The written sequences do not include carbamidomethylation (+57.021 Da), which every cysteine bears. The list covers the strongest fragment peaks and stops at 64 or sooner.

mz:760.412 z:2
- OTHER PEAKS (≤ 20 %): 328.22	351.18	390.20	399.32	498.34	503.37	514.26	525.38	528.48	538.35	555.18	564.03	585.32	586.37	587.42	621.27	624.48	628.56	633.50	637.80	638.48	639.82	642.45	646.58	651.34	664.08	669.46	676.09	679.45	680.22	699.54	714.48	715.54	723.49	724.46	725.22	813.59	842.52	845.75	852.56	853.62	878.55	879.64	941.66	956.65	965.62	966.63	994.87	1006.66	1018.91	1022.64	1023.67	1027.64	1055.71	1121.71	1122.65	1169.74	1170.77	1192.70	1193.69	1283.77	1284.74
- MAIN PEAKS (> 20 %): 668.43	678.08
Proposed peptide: DIVADKPILGFNAF (0.99)
Modifications: none
Formula: C72H110N16O20
Matched intensity: 74%
Bond coverage: 11 of 13
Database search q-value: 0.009
From protein: Cap-associated protein CAF20 (CAF20, P12962)
Organism: Saccharomyces cerevisiae
Cleavage: one end was not made by the enzyme
Fragment ions: 351.18 = y3, 498.34 = y4, 555.18 = y5, 668.43 = y6, 878.55 = y8, 1006.66 = y9, 1121.71 = y10, 1192.70 = y11, 646.58 = y12^2, 328.22 = b3, 399.32 = b4, 514.26 = b5, 642.45 = b6, 852.56 = b8, 965.62 = b9, 1022.64 = b10, 1169.74 = b11, 1283.77 = b12, 678.08 = b13^2, 538.35 = y5-17, 651.34 = y6-17, 624.48 = b6-18, 669.46 = y6+i, 853.62 = b8+i, 879.64 = y8+i, 966.63 = b9+i, 1023.67 = b10+i, 1122.65 = y10+i, 1170.77 = b11+i, 1193.69 = y11+i, 1284.74 = b12+i

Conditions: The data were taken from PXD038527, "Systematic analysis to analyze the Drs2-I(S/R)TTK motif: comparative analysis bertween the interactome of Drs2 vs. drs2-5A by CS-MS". Species of origin: Saccharomyces cerevisiae. The study examines which proteins bind the ISTTK motif in the N-terminal tail of the yeast flippase Drs2. GFP pull-downs after in vivo DSSO crosslinking compare the interactome of Drs2-GFP with that of the drs2-5A-GFP mutant (ISTTK replaced by AAAAA). Experimental condition: material: cells; treatment: DSSO crosslinking 2.5 mM; extract: GFP-Trap pull-down. Protein digestion was performed with trypsin. Note that the data were acquired on LTQ Orbitrap Velos with CID fragmentation. Fragment m/z values are accurate only to about 0.5.